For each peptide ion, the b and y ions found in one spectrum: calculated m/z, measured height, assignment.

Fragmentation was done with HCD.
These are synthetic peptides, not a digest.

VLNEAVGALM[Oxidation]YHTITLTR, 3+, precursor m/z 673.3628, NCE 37
175.119=367 y1,213.160=637 b2,276.167=159 y2,
327.203=257 b3,389.251=157 y3,421.248=285 y7++,
456.245=74 b4,490.298=464 y4,502.780=74 y8++,
527.282=60 b5,576.298=172 y9++,603.382=377 y5,
632.840=185 y10++,668.358=92 y11++,696.869=352 y12++,
704.430=999 y6,746.403=130 y13++,781.922=66 y14++,
841.489=952 y7,871.961=31 b16++,922.485=53 b17++,
1004.552=751 y8,1151.588=127 y9,1264.672=55 y10,
1335.709=24 y11,1392.730=101 y12,1491.799=30 y13

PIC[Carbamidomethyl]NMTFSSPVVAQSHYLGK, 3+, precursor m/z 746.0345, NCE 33
147.113=666 y1,159.113=393 y3++,204.134=477 y2,
211.144=599 b2,317.218=228 y3,371.175=296 b3,
452.238=140 y8++,480.282=231 y4,485.218=247 b4,
501.772=226 y9++,599.833=602 y11++,616.258=327 b5,
617.341=267 y5,643.349=253 y12++,704.373=587 y6,
717.306=385 b6,832.431=543 y7,903.468=999 y8,
1002.537=709 y9,1013.480=200 y18++,1101.605=277 y10,
1198.658=609 y11,1234.559=172 b11,1372.722=149 y13

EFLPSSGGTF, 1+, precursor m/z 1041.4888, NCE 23
267.134=1 y2,277.118=13 b2,324.155=1 y3,
381.177=1 y4,390.202=21 b3,468.209=20 y5,
555.241=3 y6,574.287=23 b5,652.294=999 y7,
661.319=37 b6,718.341=30 b7,765.378=131 y8,
775.362=40 b8,876.410=84 b9,912.446=2 y9

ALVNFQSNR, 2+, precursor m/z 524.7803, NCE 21
175.119=36 y1,185.128=838 b2,284.197=390 b3,
289.162=69 y2,326.164=16 y5++,376.194=292 y3,
383.186=56 y6++,398.240=131 b4,432.720=966 y7++,
489.262=139 y8++,504.252=432 y4,545.308=120 b5,
651.321=392 y5,673.367=61 b6,760.399=16 b7,
765.364=999 y6,864.432=606 y7,874.442=7 b8,
977.516=3 y8